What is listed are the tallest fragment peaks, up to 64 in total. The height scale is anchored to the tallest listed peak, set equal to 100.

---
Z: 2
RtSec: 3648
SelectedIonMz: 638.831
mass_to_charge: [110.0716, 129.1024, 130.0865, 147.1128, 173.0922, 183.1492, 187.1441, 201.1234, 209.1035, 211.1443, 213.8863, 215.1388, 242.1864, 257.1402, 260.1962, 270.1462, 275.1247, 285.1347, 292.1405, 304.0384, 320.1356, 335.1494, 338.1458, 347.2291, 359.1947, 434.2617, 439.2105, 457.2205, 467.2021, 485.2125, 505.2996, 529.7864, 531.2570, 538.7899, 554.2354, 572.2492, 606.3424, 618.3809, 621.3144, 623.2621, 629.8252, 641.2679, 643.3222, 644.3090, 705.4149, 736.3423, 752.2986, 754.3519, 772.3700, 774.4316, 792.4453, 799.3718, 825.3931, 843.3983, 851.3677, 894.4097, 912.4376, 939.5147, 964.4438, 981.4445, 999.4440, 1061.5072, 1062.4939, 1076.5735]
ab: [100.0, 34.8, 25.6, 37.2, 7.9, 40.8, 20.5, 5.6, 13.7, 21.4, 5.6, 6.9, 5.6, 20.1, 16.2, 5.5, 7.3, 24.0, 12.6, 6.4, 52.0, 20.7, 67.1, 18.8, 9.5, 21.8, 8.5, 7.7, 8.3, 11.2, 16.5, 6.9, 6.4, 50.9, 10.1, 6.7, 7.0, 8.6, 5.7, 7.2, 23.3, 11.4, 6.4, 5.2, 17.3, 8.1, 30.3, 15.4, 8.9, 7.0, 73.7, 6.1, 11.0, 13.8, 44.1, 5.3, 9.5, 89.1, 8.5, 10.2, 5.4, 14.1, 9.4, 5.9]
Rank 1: EAHFSSLASSLK
Confidence: firm
Not ruled out: n/a
Mods: none; Elemental formula: C56H89N15O19; Calculated mass: 1275.6459 Da; Matched intensity: 72%; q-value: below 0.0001; Taxon: Helicobacter cinaedi; Residues the ladder does not order: E1-A2
What each peak is: 110.0716 = imm. H | 129.1024 = y1-H2O | 130.0865 = y1-NH3 | 147.1128 = y1 | 173.0922 = a2 | 201.1234 = internal SL | 209.1035 = internal AH | 242.1864 = y2-H2O | 257.1402 = internal HF-CO | 260.1962 = y2 | 285.1347 = internal HF | 320.1356 = b3-H2O | 338.1458 = b3 | 347.2291 = y3 | 359.1947 = internal SSLA | 434.2617 = y4 | 457.2205 = a4 | 467.2021 = b4-H2O | 485.2125 = b4 | 505.2996 = y5 | 529.7864 = y10-H2O++ | 538.7899 = y10++ | 554.2354 = b5-H2O | 572.2492 = b5 | 618.3809 = y6 | 629.8252 = parent-H2O++ | 641.2679 = b6-H2O | 705.4149 = y7 | 754.3519 = b7-H2O | 772.3700 = b7 | 774.4316 = y8-H2O | 792.4453 = y8 | 825.3931 = b8-H2O | 843.3983 = b8 | 939.5147 = y9 | 999.4440 = b10-H2O | 1076.5735 = y10

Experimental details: The sample was prepared from Helicobacter cinaedi CCUG 18818 = ATCC BAA-847. Sample conditions: strain: ATCC BAA-847. enzyme=trypsin. Tandem mass spectra were obtained on Q Exactive HF.